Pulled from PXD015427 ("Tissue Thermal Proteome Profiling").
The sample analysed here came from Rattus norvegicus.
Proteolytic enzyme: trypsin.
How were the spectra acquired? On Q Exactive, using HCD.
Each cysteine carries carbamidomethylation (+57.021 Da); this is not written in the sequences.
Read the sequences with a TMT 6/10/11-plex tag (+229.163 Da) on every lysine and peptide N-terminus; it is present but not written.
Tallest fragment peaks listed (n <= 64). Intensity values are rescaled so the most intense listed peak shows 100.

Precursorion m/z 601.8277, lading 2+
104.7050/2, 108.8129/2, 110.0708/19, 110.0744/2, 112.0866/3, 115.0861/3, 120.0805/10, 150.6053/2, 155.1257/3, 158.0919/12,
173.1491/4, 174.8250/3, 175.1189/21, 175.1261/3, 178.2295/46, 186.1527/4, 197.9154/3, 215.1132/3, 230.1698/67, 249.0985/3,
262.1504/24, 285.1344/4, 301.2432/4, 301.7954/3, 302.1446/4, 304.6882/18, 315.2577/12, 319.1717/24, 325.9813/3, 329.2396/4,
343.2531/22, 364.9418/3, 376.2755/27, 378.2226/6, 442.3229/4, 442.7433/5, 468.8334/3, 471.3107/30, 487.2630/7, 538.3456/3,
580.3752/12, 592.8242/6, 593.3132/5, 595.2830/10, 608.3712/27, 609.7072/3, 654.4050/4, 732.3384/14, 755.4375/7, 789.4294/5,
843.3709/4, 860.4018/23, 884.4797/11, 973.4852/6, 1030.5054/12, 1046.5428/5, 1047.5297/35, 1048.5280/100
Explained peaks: y1 at 175.1189, y3 at 319.1717, y5 at 595.2830, y6 at 732.3384, y7 at 860.4018, b1 at 343.2531, b2 at 471.3107, b3 at 608.3712, b4 at 755.4375, b4^2 at 378.2226, b5 at 884.4797, b5^2 at 442.7433, y1-NH3 at 158.0919, y2-NH3 at 215.1132, y3-NH3 at 302.1446, y7-NH3 at 843.3709, a1 at 315.2577, a3 at 580.3752, precursor-H2O^2 at 592.8242, precursor-NH3^2 at 593.3132, internal HF at 285.1344, imm(H) at 110.0708, imm(R-NH3) at 112.0866, imm(F) at 120.0805, intact tag at 230.1698
Sequences that fit:
  LQHFESGR, probability 99%
Modifications: only the fixed ones
Monoisotopic mass: 1201.6407 Da
Backbone bonds with an ion: 6 of 7
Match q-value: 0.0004
From protein: Zinc finger MYND domain-containing protein 10 (Zmynd10, Q6AXZ5)
Residues: 236-243
Species: Rattus norvegicus
Neutral mass: 1201.641 Da
Stretches of unproven order: S6-G7